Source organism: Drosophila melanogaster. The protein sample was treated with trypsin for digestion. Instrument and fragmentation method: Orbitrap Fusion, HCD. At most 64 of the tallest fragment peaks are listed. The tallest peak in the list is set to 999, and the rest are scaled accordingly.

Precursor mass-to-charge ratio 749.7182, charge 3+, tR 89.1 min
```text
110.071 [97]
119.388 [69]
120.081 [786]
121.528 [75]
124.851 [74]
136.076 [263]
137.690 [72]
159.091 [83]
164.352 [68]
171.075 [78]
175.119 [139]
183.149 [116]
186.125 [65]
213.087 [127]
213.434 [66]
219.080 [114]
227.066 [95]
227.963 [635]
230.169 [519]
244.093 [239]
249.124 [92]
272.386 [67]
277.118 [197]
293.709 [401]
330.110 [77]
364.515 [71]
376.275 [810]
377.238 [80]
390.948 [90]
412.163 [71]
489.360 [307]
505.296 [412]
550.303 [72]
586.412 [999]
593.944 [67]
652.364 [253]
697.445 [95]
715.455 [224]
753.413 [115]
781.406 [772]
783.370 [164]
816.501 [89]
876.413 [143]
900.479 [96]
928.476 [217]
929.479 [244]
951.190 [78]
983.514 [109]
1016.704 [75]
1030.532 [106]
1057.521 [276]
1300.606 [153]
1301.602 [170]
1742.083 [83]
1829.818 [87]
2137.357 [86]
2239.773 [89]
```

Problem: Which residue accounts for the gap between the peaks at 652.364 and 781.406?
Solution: A gap of 129.042 fits glutamate (E), residue mass 129.043.

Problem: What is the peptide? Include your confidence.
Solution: (+229.16)-FQFEFEQDMTEPLK(+229.16)
Certainty: very strong

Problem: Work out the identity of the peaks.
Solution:
ion	m/z
y1	376.275
y2	489.360
y3	586.412
y3²⁺	293.709
y4	715.455
y5	816.501
b1	377.238
b2	505.296
b3	652.364
b4	781.406
b5	928.476
b6	1057.521
b8	1300.606
y4-H2O	697.445
a4	753.413
a5	900.479
internal QD	244.093
internal FE-CO	249.124
internal FE	277.118
F immonium	120.081
intact tag	230.169
b5 iso1	929.479
b8 iso1	1301.602

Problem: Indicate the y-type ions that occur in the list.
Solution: y1, y2, y3, y4 and y5.

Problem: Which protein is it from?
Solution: Serpin, putative (nec, Q9U5W7), residues 371 to 384.

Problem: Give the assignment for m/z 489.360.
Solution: Peak m/z 489.360 -> y2: the last 2 residues (LK), charge 1+.